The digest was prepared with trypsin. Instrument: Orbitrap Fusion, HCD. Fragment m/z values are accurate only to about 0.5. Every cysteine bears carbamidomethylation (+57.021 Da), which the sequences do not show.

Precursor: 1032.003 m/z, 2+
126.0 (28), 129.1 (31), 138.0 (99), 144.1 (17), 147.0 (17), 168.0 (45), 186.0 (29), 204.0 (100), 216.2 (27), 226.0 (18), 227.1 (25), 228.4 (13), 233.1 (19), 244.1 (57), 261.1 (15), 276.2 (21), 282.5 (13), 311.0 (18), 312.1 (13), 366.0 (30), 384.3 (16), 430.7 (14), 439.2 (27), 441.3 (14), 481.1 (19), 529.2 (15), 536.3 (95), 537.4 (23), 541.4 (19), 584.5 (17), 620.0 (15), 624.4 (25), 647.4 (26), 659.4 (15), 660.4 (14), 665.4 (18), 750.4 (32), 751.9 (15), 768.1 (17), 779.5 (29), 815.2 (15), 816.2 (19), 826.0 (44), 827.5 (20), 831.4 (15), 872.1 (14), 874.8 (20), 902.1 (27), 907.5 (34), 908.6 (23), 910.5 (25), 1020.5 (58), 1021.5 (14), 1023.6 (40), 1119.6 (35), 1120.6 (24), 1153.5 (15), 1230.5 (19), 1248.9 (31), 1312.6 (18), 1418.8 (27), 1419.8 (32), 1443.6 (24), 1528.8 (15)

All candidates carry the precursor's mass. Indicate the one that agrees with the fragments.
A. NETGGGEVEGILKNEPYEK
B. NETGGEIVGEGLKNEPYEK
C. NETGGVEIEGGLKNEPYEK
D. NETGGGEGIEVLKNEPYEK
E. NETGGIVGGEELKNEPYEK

NETGGGEGIEVLKNEPYEK (D). b and y ions matched: 13 for A, 11 for B, 11 for C, 16 for D and 11 for E.

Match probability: 99%
Fragment matches: 129.1 y1-H2O, 147.0 y1, 216.2 a2, 226.0 b2-H2O, 227.1 b2-NH3, 244.1 b2, 276.2 y2, 384.3 b4-H2O, 439.2 y3, 441.3 b5-H2O, 536.3 y4, 537.4 y4 iso1, 647.4 y5-H2O, 665.4 y5, 779.5 y6, 831.4 y15^2, 907.5 y7, 908.6 y7 iso1, 910.5 y17^2, 1020.5 y8, 1021.5 y8 iso1, 1119.6 y9, 1120.6 y9 iso1, 1248.9 y10, 1418.8 y12